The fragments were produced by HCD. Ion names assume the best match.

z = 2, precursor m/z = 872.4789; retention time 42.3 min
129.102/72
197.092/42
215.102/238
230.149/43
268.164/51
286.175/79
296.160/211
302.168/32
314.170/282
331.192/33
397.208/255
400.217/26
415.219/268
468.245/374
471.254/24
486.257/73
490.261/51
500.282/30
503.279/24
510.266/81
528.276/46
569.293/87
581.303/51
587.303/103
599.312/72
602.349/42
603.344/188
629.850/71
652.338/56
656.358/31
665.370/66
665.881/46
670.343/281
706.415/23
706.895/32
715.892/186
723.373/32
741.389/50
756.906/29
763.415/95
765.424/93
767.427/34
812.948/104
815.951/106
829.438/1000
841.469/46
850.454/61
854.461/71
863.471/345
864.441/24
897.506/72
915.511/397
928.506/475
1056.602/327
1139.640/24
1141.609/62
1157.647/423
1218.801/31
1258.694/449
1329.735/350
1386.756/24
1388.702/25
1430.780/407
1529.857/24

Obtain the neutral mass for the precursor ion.
1742.943 Da, obtained as 2 × (m/z − 1.00728).

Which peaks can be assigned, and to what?
490.26	y4
603.34	y5 +I
829.44	y7 +PE
928.51	y8 +V
1056.60	y9 +K
1157.65	y10 +T
1258.69	y11 +T
629.85	y11(2+)
1329.74	y12 +A
665.37	y12(2+)
1430.78	y13 +T
715.89	y13(2+)
1529.86	y14 +V
765.42	y14(2+)
815.95	y15(2+) +T
215.10	b2 +(+42.01)-AT
314.17	b3 +V
415.22	b4 +T
486.26	b5 +A
587.30	b6 +T
915.51	b9 +TKV
1141.61	b11 +PE
763.42	b14(2+) +IRD
812.95	b15(2+) +V
1139.64	y10-H2O
656.36	y12-H2O(2+)
706.90	y13-H2O(2+)
756.91	y14-NH3(2+)
197.09	b2-H2O
296.16	b3-H2O
397.21	b4-H2O
468.25	b5-H2O
569.29	b6-H2O
670.34	b7-H2O
400.22	b8-NH3(2+)
897.51	b9-H2O
286.18	a3
863.47	precursor-H2O(2+)
230.15	int. TK
302.17	int. TVT

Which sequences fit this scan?
(+42.01)-ATVTATTKVPEIRDVT
Match probability: 99%

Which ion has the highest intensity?
The peak at m/z 829.438 comes from y7, that is, the last 7 residues (PEIRDVT), charge 1+.

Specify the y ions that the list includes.
y4, y5, y7, y8, y9, y10, y11, y12, y13, y14 and y15.

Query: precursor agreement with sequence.
The deviation from the calculated m/z of 872.4780 is +1.0 ppm.

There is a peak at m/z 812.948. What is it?
Peak at m/z 812.948, assigned b15(2+): the first 15 residues (ATVTATTKVPEIRDV), charge 2+.